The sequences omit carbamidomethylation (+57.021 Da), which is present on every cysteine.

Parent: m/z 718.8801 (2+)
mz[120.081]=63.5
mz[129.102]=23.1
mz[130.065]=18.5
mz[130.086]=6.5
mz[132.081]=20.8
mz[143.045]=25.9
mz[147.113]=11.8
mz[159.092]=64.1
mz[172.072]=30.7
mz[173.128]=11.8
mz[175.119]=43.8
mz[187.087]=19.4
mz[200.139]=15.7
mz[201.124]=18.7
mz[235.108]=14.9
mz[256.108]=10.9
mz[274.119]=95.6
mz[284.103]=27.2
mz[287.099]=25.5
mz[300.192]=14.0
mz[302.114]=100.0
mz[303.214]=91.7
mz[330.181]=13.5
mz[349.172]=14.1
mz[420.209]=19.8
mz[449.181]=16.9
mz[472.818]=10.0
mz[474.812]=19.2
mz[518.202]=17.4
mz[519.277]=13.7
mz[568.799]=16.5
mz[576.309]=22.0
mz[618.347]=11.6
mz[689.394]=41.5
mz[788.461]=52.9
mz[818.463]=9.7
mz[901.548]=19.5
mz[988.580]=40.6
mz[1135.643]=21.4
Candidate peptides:
#1 DWFSIVLASDKR - confident
Modifications: none
Calculated mass: 1435.7460 Da
Protein's organism: Rattus norvegicus
Stretches of unproven order: D1-W2, A8-D10
Explained peaks:
| m/z | ion |
|---|---|
| 175.119 | y(1) |
| 303.214 | y(2) |
| 576.309 | y(5) |
| 689.394 | y(6) |
| 788.461 | y(7) |
| 901.548 | y(8) |
| 988.580 | y(9) |
| 1135.643 | y(10) |
| 302.114 | b(2) |
| 449.181 | b(3) |
| 284.103 | b(2)-H2O |
| 518.202 | b(4)-H2O |
| 274.119 | a(2) |
| 173.128 | int. SI-CO |
| 201.124 | int. SI |
| 235.108 | int. FS |
| 300.192 | int. SIV |
| 120.081 | Imm-F |
| 159.092 | Imm-W |

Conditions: Organism: Rattus norvegicus. Recorded for this sample: method: nanoLC-MS/MS, data-dependent acquisition, label-free. The proteins had been digested by trypsin.